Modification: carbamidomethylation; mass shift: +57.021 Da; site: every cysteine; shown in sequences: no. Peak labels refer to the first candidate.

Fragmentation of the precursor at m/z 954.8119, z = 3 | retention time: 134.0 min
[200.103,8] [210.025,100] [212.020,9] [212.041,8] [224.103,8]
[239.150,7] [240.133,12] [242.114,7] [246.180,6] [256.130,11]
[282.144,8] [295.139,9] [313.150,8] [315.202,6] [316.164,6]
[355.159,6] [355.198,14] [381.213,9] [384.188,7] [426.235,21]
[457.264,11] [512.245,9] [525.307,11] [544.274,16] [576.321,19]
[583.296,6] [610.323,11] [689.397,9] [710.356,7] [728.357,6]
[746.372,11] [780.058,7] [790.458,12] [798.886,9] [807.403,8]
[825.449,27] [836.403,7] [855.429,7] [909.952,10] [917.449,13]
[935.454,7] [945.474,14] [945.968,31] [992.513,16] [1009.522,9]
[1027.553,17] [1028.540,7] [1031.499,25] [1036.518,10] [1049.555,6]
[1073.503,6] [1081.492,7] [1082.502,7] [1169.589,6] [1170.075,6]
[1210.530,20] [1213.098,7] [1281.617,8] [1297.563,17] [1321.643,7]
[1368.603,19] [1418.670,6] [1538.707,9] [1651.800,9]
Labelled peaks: 576.321 is y5; 1027.553 is b10; 790.458 is y7; 746.372 is b7; 909.952 is y18-17^2+; 1009.522 is b10-18; 689.397 is y6; 282.144 is b3-18; 1321.643 is y26-18^2+; 246.180 is y2; 728.357 is b7-18
Ranked matches:
* TTPPSVYPLAPGSAAQ[+0.9840]TN[+0.9840]SMVTLGCLVK | 45%
* TTPPSVYPLAPGSAAQTN[+0.9840]SMVTLGCLVK via the M+1 peak | 5%
Either deamidation, or the instrument picked a heavier isotope.

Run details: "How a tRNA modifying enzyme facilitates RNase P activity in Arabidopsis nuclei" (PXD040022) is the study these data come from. Species of origin: Nicotiana benthamiana. Conditions of this sample: material: leaves; extract: immunoprecipitation. Digestion of the proteins employed trypsin. Acquisition was done on Q Exactive.